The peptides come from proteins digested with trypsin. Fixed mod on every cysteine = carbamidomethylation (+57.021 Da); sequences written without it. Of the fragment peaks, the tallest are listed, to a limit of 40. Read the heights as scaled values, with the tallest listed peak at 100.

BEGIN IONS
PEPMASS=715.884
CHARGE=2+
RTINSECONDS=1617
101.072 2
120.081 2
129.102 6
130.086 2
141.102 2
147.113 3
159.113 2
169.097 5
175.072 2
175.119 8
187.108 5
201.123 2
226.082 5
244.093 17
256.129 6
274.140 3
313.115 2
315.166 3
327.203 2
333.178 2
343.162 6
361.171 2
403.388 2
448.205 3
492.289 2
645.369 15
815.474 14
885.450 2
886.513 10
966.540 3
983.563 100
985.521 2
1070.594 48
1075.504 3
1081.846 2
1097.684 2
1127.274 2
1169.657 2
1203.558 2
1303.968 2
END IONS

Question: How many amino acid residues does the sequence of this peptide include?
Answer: 15 amino acid residues.

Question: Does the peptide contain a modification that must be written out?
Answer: No, nothing to report.

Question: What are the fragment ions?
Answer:
141.102 internal-PA-CO
159.113 internal-SV-CO
169.097 internal-PA
175.072 b2
175.119 y1
187.108 internal-SV
244.093 b3-H2O
256.129 internal-SPA
274.140 internal-SSV
333.178 a4
343.162 b4-H2O
361.171 b4
448.205 b5
492.289 y10++
645.369 y6
815.474 y8
886.513 y9
966.540 y10-NH3
983.563 y10
1070.594 y11
1169.657 y12

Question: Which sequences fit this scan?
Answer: SSSVSPAVAGGIKDR (confidence 99%)

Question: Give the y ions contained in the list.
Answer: y1, y6, y8, y9, y10, y11 and y12.